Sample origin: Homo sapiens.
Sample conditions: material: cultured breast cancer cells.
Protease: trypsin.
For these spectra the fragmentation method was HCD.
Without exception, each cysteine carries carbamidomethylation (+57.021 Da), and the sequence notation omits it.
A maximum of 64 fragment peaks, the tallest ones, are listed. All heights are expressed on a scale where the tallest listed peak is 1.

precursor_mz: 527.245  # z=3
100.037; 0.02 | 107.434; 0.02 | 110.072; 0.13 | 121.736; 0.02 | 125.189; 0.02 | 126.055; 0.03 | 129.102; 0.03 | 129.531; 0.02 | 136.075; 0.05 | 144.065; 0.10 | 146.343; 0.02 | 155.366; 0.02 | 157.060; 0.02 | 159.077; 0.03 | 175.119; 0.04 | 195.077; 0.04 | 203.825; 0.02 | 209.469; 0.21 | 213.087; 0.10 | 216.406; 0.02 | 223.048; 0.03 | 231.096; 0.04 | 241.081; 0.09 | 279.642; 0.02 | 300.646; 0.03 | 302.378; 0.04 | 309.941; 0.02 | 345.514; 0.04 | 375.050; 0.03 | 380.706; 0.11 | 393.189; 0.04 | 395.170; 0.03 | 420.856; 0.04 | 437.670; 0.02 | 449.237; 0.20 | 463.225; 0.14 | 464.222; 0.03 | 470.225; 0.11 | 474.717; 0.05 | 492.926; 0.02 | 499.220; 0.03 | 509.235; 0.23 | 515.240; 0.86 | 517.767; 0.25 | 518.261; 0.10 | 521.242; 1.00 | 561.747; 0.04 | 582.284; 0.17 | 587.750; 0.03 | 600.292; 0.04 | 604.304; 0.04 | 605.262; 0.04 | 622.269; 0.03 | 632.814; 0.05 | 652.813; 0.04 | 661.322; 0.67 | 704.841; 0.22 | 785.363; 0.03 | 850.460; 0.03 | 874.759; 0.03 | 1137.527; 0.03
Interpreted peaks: 521.242 -> prec-18^3, 661.322 -> y12^2, 517.767 -> y9^2, 704.841 -> y13^2, 449.237 -> y8^2, 582.284 -> y10^2, 110.072 -> imm. H, 470.225 -> y13^3, 380.706 -> y7^2, 144.065 -> a1, 241.081 -> b2-18, 632.814 -> y11^2, 231.096 -> a2, 604.304 -> y6, 175.119 -> y1, 652.813 -> y12-17^2, 159.077 -> int. GT
Best candidate: (ac)-ESGTEHHRGPSTSR
Match probability: 99%
Other contenders: none found
Calculated mass: 1578.7135 Da; Share of listed intensity explained: 54%; Species: Homo sapiens; Precursor neutral mass: 1578.713 Da; Order taken from the database: G9-S13